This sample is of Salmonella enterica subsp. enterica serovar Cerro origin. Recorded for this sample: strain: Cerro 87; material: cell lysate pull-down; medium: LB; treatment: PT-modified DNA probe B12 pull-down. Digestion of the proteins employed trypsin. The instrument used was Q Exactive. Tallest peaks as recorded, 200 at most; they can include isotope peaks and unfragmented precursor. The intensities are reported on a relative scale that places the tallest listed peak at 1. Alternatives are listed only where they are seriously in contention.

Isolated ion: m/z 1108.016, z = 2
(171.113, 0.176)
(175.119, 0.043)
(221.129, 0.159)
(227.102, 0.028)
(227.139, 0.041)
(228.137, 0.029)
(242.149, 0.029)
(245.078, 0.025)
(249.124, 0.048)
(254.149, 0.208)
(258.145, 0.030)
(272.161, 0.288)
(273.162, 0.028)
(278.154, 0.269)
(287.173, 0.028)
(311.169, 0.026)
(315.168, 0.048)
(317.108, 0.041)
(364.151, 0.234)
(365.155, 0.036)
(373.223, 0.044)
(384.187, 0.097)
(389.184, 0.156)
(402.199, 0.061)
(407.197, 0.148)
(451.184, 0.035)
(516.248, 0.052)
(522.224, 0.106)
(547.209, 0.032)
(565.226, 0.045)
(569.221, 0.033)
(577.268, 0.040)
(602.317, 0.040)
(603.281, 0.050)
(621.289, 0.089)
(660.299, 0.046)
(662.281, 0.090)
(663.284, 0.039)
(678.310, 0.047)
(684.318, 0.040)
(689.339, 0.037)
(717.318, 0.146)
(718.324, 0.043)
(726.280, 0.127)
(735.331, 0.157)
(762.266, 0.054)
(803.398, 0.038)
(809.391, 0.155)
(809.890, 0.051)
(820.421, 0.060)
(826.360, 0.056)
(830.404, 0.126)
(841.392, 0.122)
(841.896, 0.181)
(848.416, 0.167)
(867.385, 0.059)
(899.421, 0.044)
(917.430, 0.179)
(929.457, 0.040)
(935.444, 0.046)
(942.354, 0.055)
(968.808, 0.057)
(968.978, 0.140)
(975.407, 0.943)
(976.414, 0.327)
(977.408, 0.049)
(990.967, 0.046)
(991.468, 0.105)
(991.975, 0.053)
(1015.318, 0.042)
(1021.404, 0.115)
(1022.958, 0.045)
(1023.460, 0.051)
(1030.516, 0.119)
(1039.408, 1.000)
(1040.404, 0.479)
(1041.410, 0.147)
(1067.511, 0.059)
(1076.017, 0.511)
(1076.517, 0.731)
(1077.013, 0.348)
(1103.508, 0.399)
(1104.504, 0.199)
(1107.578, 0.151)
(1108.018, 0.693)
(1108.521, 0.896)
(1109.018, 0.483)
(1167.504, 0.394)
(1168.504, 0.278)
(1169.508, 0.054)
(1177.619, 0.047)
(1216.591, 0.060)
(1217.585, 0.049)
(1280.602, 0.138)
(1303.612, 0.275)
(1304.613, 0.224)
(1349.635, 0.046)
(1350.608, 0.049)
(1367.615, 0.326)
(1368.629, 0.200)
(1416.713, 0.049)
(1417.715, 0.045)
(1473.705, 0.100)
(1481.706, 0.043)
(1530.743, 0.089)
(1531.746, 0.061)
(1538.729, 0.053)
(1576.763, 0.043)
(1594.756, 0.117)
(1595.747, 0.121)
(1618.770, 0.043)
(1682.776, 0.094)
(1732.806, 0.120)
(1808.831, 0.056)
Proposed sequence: GLTFDSGGISIKPSEGM[Oxidation]DEMK
Reliability: very high, 99%
PTMs: oxidation on M17
Monoisotopic mass: 2214.0184 Da
Share of listed intensity explained: 84%
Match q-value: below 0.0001
Measured neutral mass: 2214.017 Da
Labelled peaks:
b2: 171.113
TF-CO internal: 221.129
DE internal: 245.078
TF internal: 249.124
b3-H2O: 254.149
GIS internal: 258.145
b3: 272.161
b3 13C: 273.162
y2: 278.154
SGGI internal: 315.168
DSGG internal: 317.108
TFD internal: 364.151
TFD internal 13C: 365.155
y3-H2O: 389.184
y3: 407.197
TFDS internal: 451.184
b5-H2O: 516.248
y4: 522.224
b6-H2O: 603.281
b6: 621.289
b7-H2O: 660.299
y6-CH4SO: 662.281
y6-CH4SO 13C: 663.284
b7: 678.310
y12(2+): 684.318
b8-H2O: 717.318
b8-H2O 13C: 718.324
y6: 726.280
b8: 735.331
y16-CH4SO(2+): 809.391
y16-CH4SO(2+) 13C: 809.890
a9: 820.421
b9-H2O: 830.404
y16(2+): 841.392
y16(2+) 13C: 841.896
b9: 848.416
b10-H2O: 917.430
b10: 935.444
y8: 942.354
y9-CH4SO: 975.407
y9-CH4SO 13C: 976.414
y19-CH4SO(2+): 990.967
y19-CH4SO(2+) 13C: 991.468
y19-CH4SO(2+) 13C2: 991.975
y9-H2O: 1021.404
y19(2+): 1022.958
y19(2+) 13C: 1023.460
b11-H2O: 1030.516
y9: 1039.408
y9 13C: 1040.404
y9 13C2: 1041.410
precursor-CH4SO(2+): 1076.017
precursor-CH4SO(2+) 13C: 1076.517
precursor-CH4SO(2+) 13C2: 1077.013
y10-CH4SO: 1103.508
y10-CH4SO 13C: 1104.504
precursor(2+): 1108.018
precursor(2+) 13C: 1108.521
precursor(2+) 13C2: 1109.018
y10: 1167.504
y10 13C: 1168.504
y10 13C2: 1169.508
y11-CH4SO: 1216.591
y11-CH4SO 13C: 1217.585
y12: 1367.615
y12 13C: 1368.629
y13-CH4SO: 1416.713
y13-CH4SO 13C: 1417.715
y15-CH4SO: 1530.743
y15-CH4SO 13C: 1531.746
y15: 1594.756
y15 13C: 1595.747
y17-CH4SO: 1732.806
b18: 1808.831